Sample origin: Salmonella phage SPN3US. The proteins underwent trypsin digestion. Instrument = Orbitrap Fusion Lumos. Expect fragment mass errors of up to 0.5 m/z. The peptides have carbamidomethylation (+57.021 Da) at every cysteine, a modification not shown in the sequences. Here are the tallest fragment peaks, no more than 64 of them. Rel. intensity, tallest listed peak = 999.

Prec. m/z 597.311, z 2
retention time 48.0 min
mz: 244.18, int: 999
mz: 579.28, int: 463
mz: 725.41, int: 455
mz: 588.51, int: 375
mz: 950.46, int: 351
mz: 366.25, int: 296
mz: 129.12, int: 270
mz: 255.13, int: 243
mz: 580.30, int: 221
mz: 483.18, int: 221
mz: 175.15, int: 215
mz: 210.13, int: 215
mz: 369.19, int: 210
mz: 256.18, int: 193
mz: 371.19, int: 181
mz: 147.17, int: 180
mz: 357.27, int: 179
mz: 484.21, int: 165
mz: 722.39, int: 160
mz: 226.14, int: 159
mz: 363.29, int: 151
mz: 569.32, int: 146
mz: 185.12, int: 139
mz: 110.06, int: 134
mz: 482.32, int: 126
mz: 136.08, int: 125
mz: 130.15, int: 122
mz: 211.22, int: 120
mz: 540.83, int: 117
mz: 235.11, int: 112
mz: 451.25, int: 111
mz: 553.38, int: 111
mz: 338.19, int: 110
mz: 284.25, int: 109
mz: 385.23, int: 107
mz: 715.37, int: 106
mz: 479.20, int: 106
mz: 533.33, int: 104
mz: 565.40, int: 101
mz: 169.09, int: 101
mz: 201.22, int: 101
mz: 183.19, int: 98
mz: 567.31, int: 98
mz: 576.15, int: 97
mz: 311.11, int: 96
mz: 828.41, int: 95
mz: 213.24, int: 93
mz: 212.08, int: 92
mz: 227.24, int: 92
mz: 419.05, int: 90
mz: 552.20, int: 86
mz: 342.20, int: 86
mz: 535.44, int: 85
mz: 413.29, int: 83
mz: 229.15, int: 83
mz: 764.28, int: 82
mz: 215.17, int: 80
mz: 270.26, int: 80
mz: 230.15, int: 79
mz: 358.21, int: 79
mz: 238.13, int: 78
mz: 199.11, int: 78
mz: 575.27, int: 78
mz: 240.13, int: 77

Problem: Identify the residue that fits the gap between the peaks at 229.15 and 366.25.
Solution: For a gap of 137.10, the match is histidine (H), with residue mass 137.06.

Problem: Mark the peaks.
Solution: 147.17: y(1), 244.18: y(2), 715.37: y(7), 828.41: y(8), 540.83: y(10)^2+, 229.15: b(2), 366.25: b(3), 479.20: b(4), 764.28: b(7), 950.46: b(9), 129.12: y(1)-H2O, 226.14: y(2)-H2O, 342.20: y(3)-NH3, 413.29: y(4)-NH3, 201.22: a(2), 338.19: a(3), 451.25: a(4), 588.51: parent-H2O^2+, 110.06: H immonium

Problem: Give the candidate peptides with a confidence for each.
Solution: IDHIDGLADPK
Confidence: very high, 99%

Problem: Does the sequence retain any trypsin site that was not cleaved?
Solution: There are none.